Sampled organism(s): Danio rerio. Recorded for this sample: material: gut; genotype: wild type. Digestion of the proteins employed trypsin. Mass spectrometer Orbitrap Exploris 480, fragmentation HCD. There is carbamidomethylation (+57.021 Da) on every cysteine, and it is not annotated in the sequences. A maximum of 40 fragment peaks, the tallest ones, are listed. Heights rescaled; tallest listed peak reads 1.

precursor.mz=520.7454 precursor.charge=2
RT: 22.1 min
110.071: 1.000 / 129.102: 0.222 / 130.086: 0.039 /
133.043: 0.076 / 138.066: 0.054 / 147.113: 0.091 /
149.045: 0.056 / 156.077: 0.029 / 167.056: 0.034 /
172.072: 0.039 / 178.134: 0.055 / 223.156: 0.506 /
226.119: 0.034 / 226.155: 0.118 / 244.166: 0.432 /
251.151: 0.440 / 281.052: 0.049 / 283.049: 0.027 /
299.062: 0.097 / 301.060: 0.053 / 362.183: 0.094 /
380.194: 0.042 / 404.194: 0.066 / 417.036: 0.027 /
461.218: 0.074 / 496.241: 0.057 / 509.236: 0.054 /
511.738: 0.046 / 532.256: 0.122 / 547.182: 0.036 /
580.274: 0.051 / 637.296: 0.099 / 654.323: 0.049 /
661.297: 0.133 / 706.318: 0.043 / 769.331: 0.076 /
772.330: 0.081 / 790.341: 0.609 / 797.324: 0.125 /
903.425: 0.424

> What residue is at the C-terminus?
Lysine, K.

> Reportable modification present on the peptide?
None.

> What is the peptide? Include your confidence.
HLEEAGCPK 99%

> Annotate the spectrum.
110.071 imm(H) | 129.102 y1-H2O+ | 130.086 y1-NH3+ | 133.043 imm(C(cam)) | 147.113 y1+ | 223.156 a2+ | 226.155 y2-H2O+ | 244.166 y2+ | 251.151 b2+ | 362.183 b3-H2O+ | 380.194 b3+ | 404.194 y3+ | 461.218 y4+ | 509.236 b4+ | 511.738 parent-H2O++ | 532.256 y5+ | 580.274 b5+ | 637.296 b6+ | 661.297 y6+ | 769.331 a7+ | 772.330 y7-H2O+ | 790.341 y7+ | 797.324 b7+ | 903.425 y8+

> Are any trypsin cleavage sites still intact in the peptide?
Count: 0.

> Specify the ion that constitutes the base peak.
Assignment for m/z 110.071: imm(H), i.e. the immonium ion of histidine.

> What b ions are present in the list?
b2, b3, b4, b5, b6 and b7.